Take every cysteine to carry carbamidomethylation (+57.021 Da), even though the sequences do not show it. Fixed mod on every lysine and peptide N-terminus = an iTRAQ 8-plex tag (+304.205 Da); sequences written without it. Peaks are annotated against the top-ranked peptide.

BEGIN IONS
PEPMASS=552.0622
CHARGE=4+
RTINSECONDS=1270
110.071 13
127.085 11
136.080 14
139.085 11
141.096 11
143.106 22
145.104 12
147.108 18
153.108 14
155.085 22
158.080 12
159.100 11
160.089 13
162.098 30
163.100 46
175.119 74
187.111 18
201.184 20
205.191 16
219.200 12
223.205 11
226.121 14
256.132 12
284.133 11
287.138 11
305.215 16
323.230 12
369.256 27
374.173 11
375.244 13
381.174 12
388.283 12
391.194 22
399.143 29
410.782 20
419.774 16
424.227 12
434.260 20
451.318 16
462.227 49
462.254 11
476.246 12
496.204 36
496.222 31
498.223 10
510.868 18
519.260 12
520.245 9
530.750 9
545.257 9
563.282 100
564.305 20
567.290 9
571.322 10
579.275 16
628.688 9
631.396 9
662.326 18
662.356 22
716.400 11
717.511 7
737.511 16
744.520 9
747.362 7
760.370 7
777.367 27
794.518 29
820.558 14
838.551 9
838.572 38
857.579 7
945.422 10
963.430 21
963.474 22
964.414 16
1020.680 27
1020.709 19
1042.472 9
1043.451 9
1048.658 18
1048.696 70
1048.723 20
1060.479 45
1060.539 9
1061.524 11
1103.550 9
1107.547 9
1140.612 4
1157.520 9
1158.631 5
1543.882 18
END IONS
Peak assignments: y5 = 563.282; y1 = 175.119; b4 = 1048.696; y4 = 462.227; y10 = 1060.479; int. PPGED = 496.204; y7 = 777.367; b1(2+) = 369.256; y3 = 391.194; y6 = 662.356; y9 = 963.430; b2-18(2+) = 410.782; b9 = 1543.882; b2(2+) = 419.774; y11(2+) = 579.275; b1 = 737.511; b2-18 = 820.558; int. PPGE = 381.174; y2-17 = 287.138; y3-17 = 374.173; y9-18 = 945.422; y10(2+) = 530.750; b2 = 838.551; y5-18 = 545.257; y10-18 = 1042.472; y10-17 = 1043.451; y11 = 1157.520
Interpretation: KTPLPPGEDVTASER 99%
Molecular formula: C82[13C]14H161N25[15N]2O31
Precursor mass error: -3.0 ppm
Species: Felis catus

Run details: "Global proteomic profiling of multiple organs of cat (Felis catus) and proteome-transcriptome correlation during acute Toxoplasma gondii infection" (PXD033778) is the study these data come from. Source organism: Felis catus. Conditions of this sample: time: 7 days post-infection. Proteins were digested with trypsin. The data come from TripleTOF 5600.